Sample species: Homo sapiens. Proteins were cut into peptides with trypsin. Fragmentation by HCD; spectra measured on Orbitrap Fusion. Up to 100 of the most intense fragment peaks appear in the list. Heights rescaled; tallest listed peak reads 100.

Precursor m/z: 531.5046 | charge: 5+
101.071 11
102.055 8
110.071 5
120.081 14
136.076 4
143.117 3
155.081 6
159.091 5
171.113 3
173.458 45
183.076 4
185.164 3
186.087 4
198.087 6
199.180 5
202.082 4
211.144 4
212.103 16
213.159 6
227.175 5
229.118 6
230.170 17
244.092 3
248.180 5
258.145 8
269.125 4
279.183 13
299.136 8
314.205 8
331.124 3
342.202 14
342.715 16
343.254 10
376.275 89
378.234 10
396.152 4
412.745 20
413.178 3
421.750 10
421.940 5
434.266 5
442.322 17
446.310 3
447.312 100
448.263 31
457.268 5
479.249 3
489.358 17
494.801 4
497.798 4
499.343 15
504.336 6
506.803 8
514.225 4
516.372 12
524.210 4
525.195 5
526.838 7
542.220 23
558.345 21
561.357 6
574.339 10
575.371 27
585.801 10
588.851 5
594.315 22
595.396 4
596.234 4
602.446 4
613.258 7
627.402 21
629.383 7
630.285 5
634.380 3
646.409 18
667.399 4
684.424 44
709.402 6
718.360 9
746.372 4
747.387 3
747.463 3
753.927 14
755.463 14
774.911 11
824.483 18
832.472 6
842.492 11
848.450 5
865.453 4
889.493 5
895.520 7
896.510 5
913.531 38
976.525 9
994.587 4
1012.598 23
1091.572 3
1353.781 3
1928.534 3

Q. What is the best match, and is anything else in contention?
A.
1) [+229.1629]-LVGQGASAVLLDLPNSGGEAQAK[+229.1629], probability 99%

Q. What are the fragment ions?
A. 447.312 [y2]; 376.275 [y1]; 684.424 [b5]; 913.531 [b8]; 575.371 [y3]; 542.220 [int. PNSGGE]; 1012.598 [b9]; 594.315 [y10++]; 558.345 [y3-NH3]; 627.402 [b4]; 646.409 [y4]; 824.483 [b7-H2O]; 230.170 [tag ion]; 442.322 [b2]; 212.103 [int. PN]; 499.343 [b3]; 342.202 [int. LLD]; 755.463 [b6]; 842.492 [b7]; 101.071 [immonium Q]; 343.254 [b1]; 585.801 [y10-NH3++]; 976.525 [y8]; 102.055 [immonium E]; 258.145 [int. SAV]; 299.136 [int. PNS]; 629.383 [y4-NH3]; 895.520 [b8-H2O]; 213.159 [int. VL]; 229.118 [int. LD]; 832.472 [y6]; 889.493 [y7]; 896.510 [b8-NH3]; 227.175 [int. LL]; 199.180 [int. LL-CO]; 667.399 [b5-NH3]; 202.082 [int. NS]; 994.587 [b9-H2O]; 211.144 [int. LP]; 186.087 [int. GQ]; 1353.781 [b12]; 171.113 [int. AV]; 244.092 [int. GGE]; 143.117 [int. AV-CO]; 185.164 [int. VL-CO]; 413.178 [int. PNSGG]; 331.124 [int. SGGE]

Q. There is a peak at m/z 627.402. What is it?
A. The identity of the m/z 627.402 peak is b4: the first 4 residues (LVGQ), charge 1+.

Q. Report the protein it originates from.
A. 3-hydroxyacyl-CoA dehydrogenase type-2 (HSD17B10, Q99714), residues 30 to 52.

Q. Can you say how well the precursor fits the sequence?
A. Theoretical m/z 531.5043; mass error +0.5 ppm.

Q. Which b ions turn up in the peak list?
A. b1, b2, b3, b4, b5, b6, b7, b8, b9 and b12.